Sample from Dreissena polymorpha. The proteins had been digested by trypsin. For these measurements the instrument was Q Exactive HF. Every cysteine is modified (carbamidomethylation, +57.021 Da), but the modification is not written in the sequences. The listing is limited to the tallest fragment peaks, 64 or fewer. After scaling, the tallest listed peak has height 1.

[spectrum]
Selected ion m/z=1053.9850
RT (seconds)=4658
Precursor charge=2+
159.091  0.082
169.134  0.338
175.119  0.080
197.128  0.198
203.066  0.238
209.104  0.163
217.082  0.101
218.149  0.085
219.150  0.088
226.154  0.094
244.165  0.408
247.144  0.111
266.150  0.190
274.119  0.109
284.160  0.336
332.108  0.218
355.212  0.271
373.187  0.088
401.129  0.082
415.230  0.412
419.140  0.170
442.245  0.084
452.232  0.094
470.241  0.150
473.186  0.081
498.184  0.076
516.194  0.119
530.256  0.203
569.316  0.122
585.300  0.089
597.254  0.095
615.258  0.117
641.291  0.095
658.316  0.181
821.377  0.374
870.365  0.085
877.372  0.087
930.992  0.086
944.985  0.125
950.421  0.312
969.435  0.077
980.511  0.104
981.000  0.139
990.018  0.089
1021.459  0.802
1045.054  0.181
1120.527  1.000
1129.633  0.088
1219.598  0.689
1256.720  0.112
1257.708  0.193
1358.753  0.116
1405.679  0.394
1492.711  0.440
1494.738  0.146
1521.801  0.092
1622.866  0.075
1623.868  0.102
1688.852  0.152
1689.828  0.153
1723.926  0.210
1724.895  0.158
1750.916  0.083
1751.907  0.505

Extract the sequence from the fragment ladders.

A precursor at m/z 1053.9850 with charge 2+ means a neutral mass of 2105.955 Da.

y ions, from the C-terminus, starting at water plus a proton (19.018):
y2 244.165: +225.147 = possibly K + P
y4 415.230: +171.065 = possibly G + N
y5 530.256: +115.026 = D
y6 658.316: +128.060 = Q
y7 821.377: +163.061 = Y
y8 950.421: +129.044 = E
y9 1021.459: +71.038 = A
y10 1120.527: +99.068 = V
y11 1219.598: +99.071 = V
y12 1405.679: +186.081 = W
y13 1492.711: +87.032 = S
From the last y ion to the intact peptide (MH+): 614.25 = a gap (residues unknown)

b series, N-terminal residue first, counted from a proton (1.007):
b2 203.066: +202.059 = possibly A + M, or D + S
b3 332.108: +129.042 = E
b4 419.140: +87.032 = S
b5 516.194: +97.054 = P
b6 615.258: +99.064 = V

From these steps alone: (202.059 Da)ESPVSWVVAEYQD(171.065 Da)(225.147 Da).

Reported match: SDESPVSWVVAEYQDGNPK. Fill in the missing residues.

202.059: SD, 202.059 by calculation
171.065: GN, 171.064 by calculation
225.147: PK, 225.148 by calculation
Its calculated mass is 2105.954 Da, and the precursor gives 2105.955.

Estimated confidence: 99%
Assignments: Imm-W 159.09 | int(PV-CO) 169.13 | int(PV) 197.13 | b2 203.07 | int(ES) 217.08 | y2-H2O 226.15 | y2 244.17 | int(SPV-H2O) 266.15 | int(SW) 274.12 | int(SPV) 284.16 | b3 332.11 | int(VSW) 373.19 | b4-H2O 401.13 | y4 415.23 | b4 419.14 | int(PVSW) 470.24 | b5-H2O 498.18 | b5 516.19 | y5 530.26 | b6-H2O 597.25 | b6 615.26 | y6-NH3 641.29 | y6 658.32 | y7 821.38 | b8-H2O 870.37 | y8 950.42 | b9-H2O 969.44 | y9 1021.46 | y10 1120.53 | y11 1219.60 | y12 1405.68 | y13 1492.71